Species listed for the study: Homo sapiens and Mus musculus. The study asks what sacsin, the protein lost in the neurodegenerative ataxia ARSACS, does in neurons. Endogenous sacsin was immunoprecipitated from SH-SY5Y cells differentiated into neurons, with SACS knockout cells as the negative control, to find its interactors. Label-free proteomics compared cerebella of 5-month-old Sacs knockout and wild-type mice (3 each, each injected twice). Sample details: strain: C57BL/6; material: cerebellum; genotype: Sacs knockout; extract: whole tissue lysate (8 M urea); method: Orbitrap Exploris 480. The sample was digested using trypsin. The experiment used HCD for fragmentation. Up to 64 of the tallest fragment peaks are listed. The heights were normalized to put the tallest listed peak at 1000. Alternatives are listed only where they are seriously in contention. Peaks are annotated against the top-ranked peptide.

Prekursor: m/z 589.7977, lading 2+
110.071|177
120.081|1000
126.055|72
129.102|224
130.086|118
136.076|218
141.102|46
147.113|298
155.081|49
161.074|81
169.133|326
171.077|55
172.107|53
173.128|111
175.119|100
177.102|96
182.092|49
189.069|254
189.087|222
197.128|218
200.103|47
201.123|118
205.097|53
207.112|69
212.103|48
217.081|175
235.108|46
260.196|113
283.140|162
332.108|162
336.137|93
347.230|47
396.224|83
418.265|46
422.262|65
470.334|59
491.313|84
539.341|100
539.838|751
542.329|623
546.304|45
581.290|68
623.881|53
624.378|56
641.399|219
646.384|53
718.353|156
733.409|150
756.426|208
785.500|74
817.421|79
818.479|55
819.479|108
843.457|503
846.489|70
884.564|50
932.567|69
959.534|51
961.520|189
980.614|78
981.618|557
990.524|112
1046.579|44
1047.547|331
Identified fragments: 147.113 = y1; 260.196 = y2; 542.329 = y5; 641.399 = y6; 756.426 = y7; 843.457 = y8; 990.524 = y9; 1047.547 = y10; 189.069 = b2; 336.137 = b3; 129.102 = y1-H2O; 130.086 = y1-NH3; 161.074 = a2; 169.133 = internal-VP-CO; 177.102 = internal-GF-CO; 197.128 = internal-VP; 205.097 = internal-GF; 207.112 = internal-FS-CO; 212.103 = internal-PN; 235.108 = internal-FS; 283.140 = internal-PNA; 396.224 = internal-PNAI; 120.081 = F immonium
Possible identities:
1. MGFSDVPNAIK (99%)
Modifications: none
Calculated mass: 1177.5801 Da
Precursor error: +0.6 ppm
Bond coverage: 8 of 10
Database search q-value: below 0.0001
Organism: Mus musculus
Neutral mass: 1177.581 Da
Residues the ladder does not order: P7-A9